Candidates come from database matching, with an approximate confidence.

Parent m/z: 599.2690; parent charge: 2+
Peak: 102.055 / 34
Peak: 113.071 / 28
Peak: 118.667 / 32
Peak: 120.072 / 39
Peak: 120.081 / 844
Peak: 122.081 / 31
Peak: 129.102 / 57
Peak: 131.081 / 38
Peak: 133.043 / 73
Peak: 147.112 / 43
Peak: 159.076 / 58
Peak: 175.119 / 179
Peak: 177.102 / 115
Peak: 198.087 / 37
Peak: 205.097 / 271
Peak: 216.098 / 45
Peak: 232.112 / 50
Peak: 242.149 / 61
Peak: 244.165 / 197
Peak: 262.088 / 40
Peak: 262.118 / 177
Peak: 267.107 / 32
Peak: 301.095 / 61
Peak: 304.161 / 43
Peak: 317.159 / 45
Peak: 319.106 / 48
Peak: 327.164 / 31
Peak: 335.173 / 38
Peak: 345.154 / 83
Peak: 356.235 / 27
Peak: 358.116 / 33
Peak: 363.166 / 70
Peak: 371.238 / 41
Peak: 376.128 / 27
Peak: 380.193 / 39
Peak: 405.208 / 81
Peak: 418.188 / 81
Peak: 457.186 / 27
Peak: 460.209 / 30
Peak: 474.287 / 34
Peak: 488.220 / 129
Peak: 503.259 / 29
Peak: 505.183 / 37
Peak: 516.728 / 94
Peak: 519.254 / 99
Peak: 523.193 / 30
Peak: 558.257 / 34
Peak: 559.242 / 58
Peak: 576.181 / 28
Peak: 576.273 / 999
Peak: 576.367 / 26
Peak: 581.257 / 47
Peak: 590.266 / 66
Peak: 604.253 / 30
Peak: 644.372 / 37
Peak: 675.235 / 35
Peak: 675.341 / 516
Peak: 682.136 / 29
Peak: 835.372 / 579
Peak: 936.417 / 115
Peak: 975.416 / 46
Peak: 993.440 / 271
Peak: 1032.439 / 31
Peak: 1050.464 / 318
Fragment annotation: 175.119 is y1 +R; 304.161 is y2 +E; 405.208 is y3 +T; 519.254 is y4 +N; 576.273 is y5 +G; 675.341 is y6 +V; 835.372 is y7 +C(+57.02); 418.188 is y7²⁺; 936.417 is y8 +T; 993.440 is y9 +G; 1050.464 is y10 +G; 205.097 is b2 +FG; 262.118 is b3 +G; 363.166 is b4 +T; 523.193 is b5 +C(+57.02); 558.257 is y5-H2O; 559.242 is y5-NH3; 488.220 is y9-H2O²⁺; 516.728 is y10-H2O²⁺; 345.154 is b4-H2O; 505.183 is b5-H2O; 604.253 is b6-H2O; 177.102 is a2; 335.173 is a4; 590.266 is precursor-H2O²⁺; 131.081 is internal GT-CO; 159.076 is internal GT; 198.087 is internal NT-H2O; 216.098 is internal NT; 262.088 is internal TC(+57.02); 301.095 is internal GTC(+57.02)-H2O; 319.106 is internal GTC(+57.02); 376.128 is internal GGTC(+57.02); 102.055 is imm E; 120.081 is imm F; 133.043 is imm C(cam)
First choice: FGGTC(+57.02)VGNTER [almost certain, 99%]
Mods: carbamidomethylation on C5 | Precursor error: -0.8 ppm | Backbone bonds with an ion: 10 of 10 | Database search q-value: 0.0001 | From protein: ACT domain-containing protein (AXG93_3491s1010, A0A176VPN1) | Location: 104-114 | Organism: Marchantia polymorpha | Observed mass: 1196.523 Da

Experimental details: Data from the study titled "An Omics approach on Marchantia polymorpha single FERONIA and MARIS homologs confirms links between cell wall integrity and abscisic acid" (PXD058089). The analysed material came from Marchantia polymorpha. The peptides result from digestion with trypsin. These are HCD spectra acquired on Q Exactive Plus.